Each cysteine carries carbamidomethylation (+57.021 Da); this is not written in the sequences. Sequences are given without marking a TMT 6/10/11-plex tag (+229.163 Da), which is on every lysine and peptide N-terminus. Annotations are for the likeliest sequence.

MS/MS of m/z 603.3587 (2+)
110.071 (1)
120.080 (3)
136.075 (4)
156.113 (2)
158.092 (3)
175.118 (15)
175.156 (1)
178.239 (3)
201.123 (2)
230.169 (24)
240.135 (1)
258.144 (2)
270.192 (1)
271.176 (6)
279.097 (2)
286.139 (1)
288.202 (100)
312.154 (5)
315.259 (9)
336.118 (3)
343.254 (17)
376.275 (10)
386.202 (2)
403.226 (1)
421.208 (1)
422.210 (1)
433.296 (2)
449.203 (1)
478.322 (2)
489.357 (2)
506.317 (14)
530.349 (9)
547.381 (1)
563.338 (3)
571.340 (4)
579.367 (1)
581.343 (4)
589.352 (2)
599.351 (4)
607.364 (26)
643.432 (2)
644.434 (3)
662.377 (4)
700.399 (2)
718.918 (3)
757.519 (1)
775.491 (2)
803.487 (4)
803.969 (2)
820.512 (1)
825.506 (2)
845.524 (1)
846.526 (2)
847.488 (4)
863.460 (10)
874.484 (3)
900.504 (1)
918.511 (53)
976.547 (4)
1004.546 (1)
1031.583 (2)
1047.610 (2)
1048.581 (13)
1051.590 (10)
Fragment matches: imm Y (136.075) | y1-NH3 (158.092) | y1 (175.118) | cleaved tag (230.169) | y2-H2O (270.192) | y2-NH3 (271.176) | y2 (288.202) | PVD internal (312.154) | a1 (315.259) | b1 (343.254) | y3-NH3 (386.202) | y3 (403.226) | a2 (478.322) | b2 (506.317) | a3 (579.367) | y5-H2O (581.343) | b3-H2O (589.352) | y5 (599.351) | b3 (607.364) | y6 (700.399) | a5 (775.491) | b5 (803.487) | y7 (863.460) | b6-H2O (900.504) | b6 (918.511)
Putative peptide: IYTPVDLR
ID confidence: 99%
Lower-ranked matches: none in contention
Mods: only the fixed ones; Error: +0.8 ppm; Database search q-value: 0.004; Neutral mass: 1204.703 Da

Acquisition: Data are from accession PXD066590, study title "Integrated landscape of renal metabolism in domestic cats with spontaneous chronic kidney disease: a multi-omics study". Taxonomy: Felis catus. enzyme=trypsin. Acquired on Orbitrap Fusion Lumos.